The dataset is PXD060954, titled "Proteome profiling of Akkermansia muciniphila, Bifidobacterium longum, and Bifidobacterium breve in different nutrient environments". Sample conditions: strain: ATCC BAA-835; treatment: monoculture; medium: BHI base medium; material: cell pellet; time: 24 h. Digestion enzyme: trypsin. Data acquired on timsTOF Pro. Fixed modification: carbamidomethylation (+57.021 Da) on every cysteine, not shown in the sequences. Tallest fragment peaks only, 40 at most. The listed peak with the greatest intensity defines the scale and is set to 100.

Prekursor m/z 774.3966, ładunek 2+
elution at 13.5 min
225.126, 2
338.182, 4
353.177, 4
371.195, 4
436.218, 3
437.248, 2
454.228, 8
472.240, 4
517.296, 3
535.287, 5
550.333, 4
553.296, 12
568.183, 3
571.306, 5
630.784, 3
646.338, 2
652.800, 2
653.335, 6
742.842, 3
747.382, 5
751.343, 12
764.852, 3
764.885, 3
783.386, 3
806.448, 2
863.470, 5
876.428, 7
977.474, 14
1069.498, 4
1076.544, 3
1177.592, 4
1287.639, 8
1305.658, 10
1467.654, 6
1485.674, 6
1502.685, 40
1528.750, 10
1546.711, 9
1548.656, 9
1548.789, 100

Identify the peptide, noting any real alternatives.
ELQTVTETELEQK (90%)

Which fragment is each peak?
977.47 → y8
553.30 → b5-H2O
1305.66 → y11
1287.64 → y11-H2O
454.23 → b4-H2O
876.43 → y7
653.34 → y11++
571.31 → b5
747.38 → y6
353.18 → b3-H2O
1177.59 → y10
472.24 → b4
371.20 → b3
517.30 → y4
1076.54 → y9
783.39 → b7-H2O
225.13 → b2-H2O
646.34 → y5

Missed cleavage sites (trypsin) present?
Zero missed sites.

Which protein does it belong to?
Outer membrane protein-like protein (Amuc_1061, B2UR02), residues 205 to 217.